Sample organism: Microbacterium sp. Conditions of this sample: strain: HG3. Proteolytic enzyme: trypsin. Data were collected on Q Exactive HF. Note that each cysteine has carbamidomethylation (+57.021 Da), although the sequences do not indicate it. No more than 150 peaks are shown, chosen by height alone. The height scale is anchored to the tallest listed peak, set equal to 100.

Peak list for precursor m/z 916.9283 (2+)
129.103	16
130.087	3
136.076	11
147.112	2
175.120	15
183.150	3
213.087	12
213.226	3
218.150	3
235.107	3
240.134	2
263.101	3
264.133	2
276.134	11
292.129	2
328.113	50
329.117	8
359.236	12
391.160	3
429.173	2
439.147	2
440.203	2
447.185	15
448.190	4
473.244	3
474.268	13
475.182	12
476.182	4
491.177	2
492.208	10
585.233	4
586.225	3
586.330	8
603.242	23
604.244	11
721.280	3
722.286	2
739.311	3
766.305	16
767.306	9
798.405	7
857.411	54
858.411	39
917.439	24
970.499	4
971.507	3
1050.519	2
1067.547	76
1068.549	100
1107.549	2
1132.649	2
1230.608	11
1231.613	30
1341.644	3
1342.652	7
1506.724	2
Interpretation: PDDFQYPIPGNDDAIR - confident
Modifications: none | Elemental formula: C81H117N21O28 | Theoretical neutral mass: 1831.8377 Da | Explained intensity: 78% | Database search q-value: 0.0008 | Observed mass: 1831.842 Da | Peptide ends: one end was not made by the enzyme | Residues whose order the peaks leave open: P1-D2, P9-D12, A14-I15
Explained peaks:
* 136.076 = Y immonium
* 175.120 = y1+
* 213.087 = b2+
* 235.107 = internal DF-CO
* 263.101 = internal DF
* 264.133 = internal QY-CO
* 276.134 = internal FQ
* 292.129 = internal QY
* 328.113 = b3+
* 329.117 = b3+ 13C
* 359.236 = y3+
* 391.160 = internal DFQ
* 447.185 = a4+
* 448.190 = a4+ 13C
* 474.268 = y4+
* 475.182 = b4+
* 476.182 = b4+ 13C
* 585.233 = b5-H2O+
* 603.242 = b5+
* 604.244 = b5+ 13C
* 766.305 = b6+
* 767.306 = b6+ 13C
* 857.411 = y8+
* 858.411 = y8+ 13C
* 970.499 = y9+
* 971.507 = y9+ 13C
* 1050.519 = y10-NH3+
* 1067.547 = y10+
* 1068.549 = y10+ 13C
* 1230.608 = y11+
* 1341.644 = y12-NH3+